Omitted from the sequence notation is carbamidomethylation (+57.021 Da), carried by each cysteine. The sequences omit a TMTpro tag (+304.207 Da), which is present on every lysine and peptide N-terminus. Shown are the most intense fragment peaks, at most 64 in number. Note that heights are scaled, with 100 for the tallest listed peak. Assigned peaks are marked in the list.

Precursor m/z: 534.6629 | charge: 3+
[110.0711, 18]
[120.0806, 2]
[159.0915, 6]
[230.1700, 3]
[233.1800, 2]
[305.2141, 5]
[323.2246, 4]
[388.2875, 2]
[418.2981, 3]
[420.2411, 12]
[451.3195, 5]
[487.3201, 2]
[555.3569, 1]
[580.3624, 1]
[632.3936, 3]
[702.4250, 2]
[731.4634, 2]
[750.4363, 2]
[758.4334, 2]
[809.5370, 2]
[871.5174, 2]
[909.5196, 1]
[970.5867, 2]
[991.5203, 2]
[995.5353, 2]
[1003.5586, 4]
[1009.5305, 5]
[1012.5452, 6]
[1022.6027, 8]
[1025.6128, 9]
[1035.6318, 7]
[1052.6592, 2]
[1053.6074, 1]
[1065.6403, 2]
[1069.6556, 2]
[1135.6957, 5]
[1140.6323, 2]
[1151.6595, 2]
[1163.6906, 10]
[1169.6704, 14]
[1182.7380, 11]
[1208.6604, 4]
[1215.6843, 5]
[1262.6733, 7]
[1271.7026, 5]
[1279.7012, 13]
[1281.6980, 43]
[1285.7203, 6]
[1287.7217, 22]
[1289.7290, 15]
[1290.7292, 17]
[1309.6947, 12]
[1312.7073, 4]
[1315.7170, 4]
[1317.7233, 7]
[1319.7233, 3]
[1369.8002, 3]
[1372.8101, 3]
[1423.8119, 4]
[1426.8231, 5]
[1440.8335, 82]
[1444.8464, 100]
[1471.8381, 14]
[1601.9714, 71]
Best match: none found

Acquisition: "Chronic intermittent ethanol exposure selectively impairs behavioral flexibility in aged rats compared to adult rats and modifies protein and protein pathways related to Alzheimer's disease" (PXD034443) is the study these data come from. Sample: Rattus norvegicus. The protease used was trypsin. Measured on Q Exactive HF.